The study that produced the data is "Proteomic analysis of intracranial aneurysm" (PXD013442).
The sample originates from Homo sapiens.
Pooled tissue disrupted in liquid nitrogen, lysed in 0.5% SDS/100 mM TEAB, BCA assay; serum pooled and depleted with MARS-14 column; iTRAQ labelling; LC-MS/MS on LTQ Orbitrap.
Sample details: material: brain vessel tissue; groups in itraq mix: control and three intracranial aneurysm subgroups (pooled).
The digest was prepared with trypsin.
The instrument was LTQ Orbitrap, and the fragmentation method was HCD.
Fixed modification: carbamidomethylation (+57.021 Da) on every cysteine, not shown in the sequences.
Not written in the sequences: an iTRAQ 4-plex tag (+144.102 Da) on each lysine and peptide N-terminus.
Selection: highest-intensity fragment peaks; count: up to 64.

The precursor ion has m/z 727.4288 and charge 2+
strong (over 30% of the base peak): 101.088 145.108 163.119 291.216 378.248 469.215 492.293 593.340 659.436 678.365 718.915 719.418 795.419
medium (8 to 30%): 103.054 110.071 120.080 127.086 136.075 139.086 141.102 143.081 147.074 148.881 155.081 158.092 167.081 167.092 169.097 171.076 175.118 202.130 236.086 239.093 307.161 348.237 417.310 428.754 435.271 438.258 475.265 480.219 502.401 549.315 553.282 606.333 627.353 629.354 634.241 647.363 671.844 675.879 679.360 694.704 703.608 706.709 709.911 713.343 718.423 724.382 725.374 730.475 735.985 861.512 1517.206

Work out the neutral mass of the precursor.
Applying (m/z − 1.00728) × 2 yields 1452.843 Da.

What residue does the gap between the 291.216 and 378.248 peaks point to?
The interval measures 87.032 and matches serine (S), residue mass 87.032.

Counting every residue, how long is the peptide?
9 residues long.

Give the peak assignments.
| m/z | ion |
|---|---|
| 145.108 | cleaved tag |
| 291.216 | y1 |
| 378.248 | y2 |
| 417.310 | b1 |
| 475.265 | y3-NH3 |
| 492.293 | y3 |
| 502.401 | a2 |
| 593.340 | y4 |
| 659.436 | b3 |
| 718.423 | p-H2O^2 |
| 718.915 | p-NH3^2 |
| 719.418 | p-NH3^2 iso1 |
| 724.382 | y5 |
| 730.475 | b4 |
| 795.419 | y6 |
| 861.512 | b5 |

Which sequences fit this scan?
KLEAMTNSK, 99%

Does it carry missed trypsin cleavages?
1, after K1.